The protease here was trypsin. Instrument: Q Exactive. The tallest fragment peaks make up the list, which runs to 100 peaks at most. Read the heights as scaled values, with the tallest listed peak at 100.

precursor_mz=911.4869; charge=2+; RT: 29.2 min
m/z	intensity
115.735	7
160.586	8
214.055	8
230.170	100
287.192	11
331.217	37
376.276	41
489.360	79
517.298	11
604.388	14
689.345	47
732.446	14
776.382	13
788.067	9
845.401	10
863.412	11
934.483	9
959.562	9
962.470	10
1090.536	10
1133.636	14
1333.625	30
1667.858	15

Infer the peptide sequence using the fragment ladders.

At charge 2+, a precursor m/z of 911.4869 gives a neutral mass of 1820.959 Da.

Stepping through the y ions from the C-terminus, beginning from water plus a proton (19.018):
y1 376.276: +357.258 = K(+229.16)
y2 489.360: +113.084 = L/I
y3 604.388: +115.028 = D
y4 732.446: +128.058 = Q
y6 959.562: +227.116 = a gap that fits L/I + N, or Q + V (order open)
y8 1133.636: +174.074 = perhaps S + S
Interval from the last y ion to the full peptide (MH+): 688.33 = an unread stretch

The b ladder begins at 1.007 (a proton) and is read from the N-terminus:
b1 331.217: +330.210 = T with the terminal +229.16
b2 517.298: +186.081 = W
b4 689.345: +172.047 = a gap that fits D + G (order open)
b5 776.382: +87.037 = S
b6 863.412: +87.030 = S
b7 962.470: +99.058 = V
b8 1090.536: +128.066 = Q
b10 1333.625: +243.089 = a gap that fits D + Q, or E + N, or G + W (order open)
From the end of the b ladder to the whole peptide (MH+, less water): 470.33 = a gap that fits K(+229.16) + L/I (order open)

From these steps alone: (tmt)-TW[172.047 Da]SSVQQDLK(tmt). L stands for leucine or isoleucine, which have the same mass.

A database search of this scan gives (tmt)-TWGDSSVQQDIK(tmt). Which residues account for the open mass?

GD weighs 172.048, for the gap of 172.047.
Total: 1820.967 Da calculated, 1820.959 Da from the precursor.

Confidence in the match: 0.99
Peak identities: tag ion = 230.170, b1 = 331.217, y1 = 376.276, y2 = 489.360, b2 = 517.298, y3 = 604.388, b4 = 689.345, y4 = 732.446, b5 = 776.382, b6-H2O = 845.401, b6 = 863.412, a7 = 934.483, y6 = 959.562, b7 = 962.470, b8 = 1090.536, y8 = 1133.636, b10 = 1333.625